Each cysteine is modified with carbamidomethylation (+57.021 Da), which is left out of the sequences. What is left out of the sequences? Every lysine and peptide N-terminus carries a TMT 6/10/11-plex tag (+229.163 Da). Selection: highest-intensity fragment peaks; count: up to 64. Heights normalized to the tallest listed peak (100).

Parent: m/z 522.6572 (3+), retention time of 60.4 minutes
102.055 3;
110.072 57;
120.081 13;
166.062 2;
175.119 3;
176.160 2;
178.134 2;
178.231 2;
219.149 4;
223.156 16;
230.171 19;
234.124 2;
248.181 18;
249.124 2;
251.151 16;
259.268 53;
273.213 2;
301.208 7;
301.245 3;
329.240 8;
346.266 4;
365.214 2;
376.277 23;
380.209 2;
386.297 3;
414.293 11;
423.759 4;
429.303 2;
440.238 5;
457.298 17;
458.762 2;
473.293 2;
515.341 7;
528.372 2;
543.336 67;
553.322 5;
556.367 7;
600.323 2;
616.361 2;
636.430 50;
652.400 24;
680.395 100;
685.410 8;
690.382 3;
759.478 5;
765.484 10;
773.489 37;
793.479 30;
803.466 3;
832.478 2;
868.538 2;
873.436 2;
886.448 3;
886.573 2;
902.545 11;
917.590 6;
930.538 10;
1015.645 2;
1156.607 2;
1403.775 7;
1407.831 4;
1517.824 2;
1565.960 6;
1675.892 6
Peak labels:
- 376.277: y1 +K
- 636.430: y3 +LF
- 773.489: y4 +H
- 886.573: y5 +I
- 301.208: b1 +A
- 414.293: b2 +L
- 543.336: b3 +E
- 680.395: b4 +H
- 793.479: b5 +I
- 930.538: b6 +H
- 273.213: a1
- 386.297: a2
- 515.341: a3
- 652.400: a4
- 765.484: a5
- 902.545: a6
- 1565.960: precursor
- 223.156: int(HI-CO)
- 251.151: int(HI)
- 102.055: imm E
- 110.072: imm H
- 120.081: imm F
- 230.171: tag ion
Peptide matches:
1. ALEHIHLFK (confidence 99%)
Molecular formula: C69[13C]8H122N16[15N]2O16
Theoretical neutral mass: 1564.9495 Da
Backbone bonds with an ion: 7 of 8
Protein's organism: Bacillus subtilis
Observed mass: 1564.950 Da
Residues whose order the peaks leave open: L7-F8

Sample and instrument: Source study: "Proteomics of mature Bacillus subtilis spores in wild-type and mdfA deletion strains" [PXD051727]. The sample was taken from Bacillus subtilis PY79. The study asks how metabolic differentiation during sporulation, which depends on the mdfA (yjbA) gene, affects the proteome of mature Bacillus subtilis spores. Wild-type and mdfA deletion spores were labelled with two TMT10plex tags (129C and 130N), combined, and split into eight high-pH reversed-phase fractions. Sample conditions: strain: PY79; material: mature spores; extract: high pH reversed-phase peptide fraction; fraction: 6. The proteins were cleaved with trypsin. The mass spectrometer was Orbitrap Fusion.